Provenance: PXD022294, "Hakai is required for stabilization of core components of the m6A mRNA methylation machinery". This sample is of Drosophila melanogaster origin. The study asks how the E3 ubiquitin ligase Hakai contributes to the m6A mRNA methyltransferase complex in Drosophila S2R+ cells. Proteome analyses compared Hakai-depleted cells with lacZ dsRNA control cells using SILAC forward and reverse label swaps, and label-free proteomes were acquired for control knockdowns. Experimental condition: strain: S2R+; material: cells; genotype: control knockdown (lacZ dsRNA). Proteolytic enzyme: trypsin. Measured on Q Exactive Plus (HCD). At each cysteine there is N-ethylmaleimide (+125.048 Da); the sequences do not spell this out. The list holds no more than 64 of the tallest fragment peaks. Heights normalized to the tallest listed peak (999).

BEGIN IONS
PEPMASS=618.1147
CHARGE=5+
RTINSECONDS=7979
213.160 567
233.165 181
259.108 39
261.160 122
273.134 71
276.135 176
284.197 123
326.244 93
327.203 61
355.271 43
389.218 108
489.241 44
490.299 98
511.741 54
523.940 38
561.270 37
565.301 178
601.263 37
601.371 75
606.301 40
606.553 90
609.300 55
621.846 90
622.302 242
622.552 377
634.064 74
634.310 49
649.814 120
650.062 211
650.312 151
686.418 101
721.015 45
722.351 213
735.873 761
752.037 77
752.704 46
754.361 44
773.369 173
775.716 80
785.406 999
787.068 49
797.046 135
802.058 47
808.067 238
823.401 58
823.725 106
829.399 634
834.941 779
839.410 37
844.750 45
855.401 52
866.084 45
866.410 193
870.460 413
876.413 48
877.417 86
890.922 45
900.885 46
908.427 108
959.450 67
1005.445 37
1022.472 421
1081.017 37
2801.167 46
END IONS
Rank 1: LVLFQPAGTLEHADSVHYQM[Oxidation]M[Oxidation]PVSQKK
Est. probability: 0.90
Mods: oxidation on M20 and oxidation on M21
Bonds covered: 11 of 26
Taxon: Drosophila melanogaster
Neutral mass: 3085.537 Da
Order taken from the database: L1-V2, F4-Q5, G8-E11, D14-M20, P22-V23, S24-K27
Fragment assignments:
m/z 490.299: y_4
m/z 686.418: y_6 +PV
m/z 855.401: y_14²⁺
m/z 890.922: y_15²⁺ +A
m/z 959.450: y_16²⁺ +H
m/z 773.369: y_20³⁺
m/z 797.046: y_21³⁺ +A
m/z 829.399: y_22³⁺ +P
m/z 213.160: b_2 +LV
m/z 326.244: b_3 +L
m/z 601.371: b_5 +FQ
m/z 752.037: b_20³⁺
m/z 823.401: y_14-CH4SO²⁺
m/z 389.218: internal LFQ